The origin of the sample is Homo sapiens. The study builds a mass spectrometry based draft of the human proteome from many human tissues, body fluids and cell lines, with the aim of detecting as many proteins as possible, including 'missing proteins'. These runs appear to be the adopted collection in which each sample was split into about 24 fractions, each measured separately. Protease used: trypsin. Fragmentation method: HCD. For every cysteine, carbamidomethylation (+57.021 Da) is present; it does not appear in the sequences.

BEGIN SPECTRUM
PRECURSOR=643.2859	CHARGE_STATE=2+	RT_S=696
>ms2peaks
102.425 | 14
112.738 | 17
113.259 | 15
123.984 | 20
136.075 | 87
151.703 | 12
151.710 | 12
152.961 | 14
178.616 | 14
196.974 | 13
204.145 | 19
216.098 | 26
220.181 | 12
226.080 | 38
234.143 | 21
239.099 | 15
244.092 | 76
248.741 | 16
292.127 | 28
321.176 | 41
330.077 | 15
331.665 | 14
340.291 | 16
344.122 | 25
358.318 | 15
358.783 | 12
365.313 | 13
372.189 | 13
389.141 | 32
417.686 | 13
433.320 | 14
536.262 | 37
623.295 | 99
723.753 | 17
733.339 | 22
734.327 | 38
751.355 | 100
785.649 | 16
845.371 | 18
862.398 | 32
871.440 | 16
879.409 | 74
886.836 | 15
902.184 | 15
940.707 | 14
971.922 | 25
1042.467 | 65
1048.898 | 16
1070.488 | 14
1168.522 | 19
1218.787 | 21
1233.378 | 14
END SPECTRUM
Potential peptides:
1. ENYQQSSQSSK (99%)
Mods: none; Calculated mass: 1284.5582 Da; Intensity explained: 59%; Backbone bonds with an ion: 7 of 10; Organism: Homo sapiens
Identified fragments: y2 234.143 | y3 321.176 | y5 536.262 | y6 623.295 | y7 751.355 | y8 879.409 | y9 1042.467 | b2 244.092 | y7-H2O 733.339 | y7-NH3 734.327 | y8-NH3 862.398 | b2-H2O 226.080 | b3-H2O 389.141 | a2 216.098 | internal YQ 292.127 | imm. Y 136.075